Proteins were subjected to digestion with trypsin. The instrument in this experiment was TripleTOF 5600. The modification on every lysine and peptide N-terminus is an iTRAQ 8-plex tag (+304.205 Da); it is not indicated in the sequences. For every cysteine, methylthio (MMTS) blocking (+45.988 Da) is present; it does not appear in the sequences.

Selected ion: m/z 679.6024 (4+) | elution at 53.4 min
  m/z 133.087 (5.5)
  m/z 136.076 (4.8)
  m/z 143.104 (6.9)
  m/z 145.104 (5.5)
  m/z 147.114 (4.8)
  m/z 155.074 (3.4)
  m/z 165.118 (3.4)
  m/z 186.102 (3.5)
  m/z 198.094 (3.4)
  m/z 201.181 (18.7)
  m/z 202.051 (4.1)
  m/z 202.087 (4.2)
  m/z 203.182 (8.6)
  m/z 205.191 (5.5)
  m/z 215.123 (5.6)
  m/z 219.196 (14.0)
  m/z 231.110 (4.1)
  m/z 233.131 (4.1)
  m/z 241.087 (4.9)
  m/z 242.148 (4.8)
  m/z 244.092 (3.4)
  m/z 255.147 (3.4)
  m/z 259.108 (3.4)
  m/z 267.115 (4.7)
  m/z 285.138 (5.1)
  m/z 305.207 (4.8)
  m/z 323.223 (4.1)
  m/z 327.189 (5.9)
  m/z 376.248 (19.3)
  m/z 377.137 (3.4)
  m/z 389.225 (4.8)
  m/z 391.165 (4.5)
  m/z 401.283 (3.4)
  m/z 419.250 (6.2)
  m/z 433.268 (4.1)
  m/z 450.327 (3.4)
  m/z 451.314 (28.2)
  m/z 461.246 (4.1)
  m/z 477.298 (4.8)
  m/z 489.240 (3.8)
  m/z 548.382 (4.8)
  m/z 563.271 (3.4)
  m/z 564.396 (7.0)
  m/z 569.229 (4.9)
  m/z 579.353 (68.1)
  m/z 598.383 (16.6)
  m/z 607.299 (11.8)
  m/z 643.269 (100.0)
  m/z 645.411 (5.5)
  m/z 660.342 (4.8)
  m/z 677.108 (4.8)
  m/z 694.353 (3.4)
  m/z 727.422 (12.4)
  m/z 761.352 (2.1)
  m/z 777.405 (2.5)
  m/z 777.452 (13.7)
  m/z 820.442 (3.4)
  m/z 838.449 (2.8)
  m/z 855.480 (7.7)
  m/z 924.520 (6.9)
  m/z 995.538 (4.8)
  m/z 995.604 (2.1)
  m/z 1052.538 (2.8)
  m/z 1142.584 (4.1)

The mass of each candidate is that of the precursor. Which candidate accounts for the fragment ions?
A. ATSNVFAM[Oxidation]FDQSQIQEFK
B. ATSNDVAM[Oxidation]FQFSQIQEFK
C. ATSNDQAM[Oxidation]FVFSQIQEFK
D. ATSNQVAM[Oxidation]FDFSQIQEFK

Result: A, ATSNVFAM[Oxidation]FDQSQIQEFK. Ion types: b and y; matched: 10 for A, 6 for B, 6 for C and 6 for D.

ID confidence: 0.99
Annotation: b1 at 376.248; y4-18(2+) at 419.250; y1 at 451.314; b2 at 477.298; y2 at 598.383; y3 at 727.422; b5 at 777.452; y4-17 at 838.449; y4 at 855.480; b6 at 924.520; b7 at 995.538; b8 at 1142.584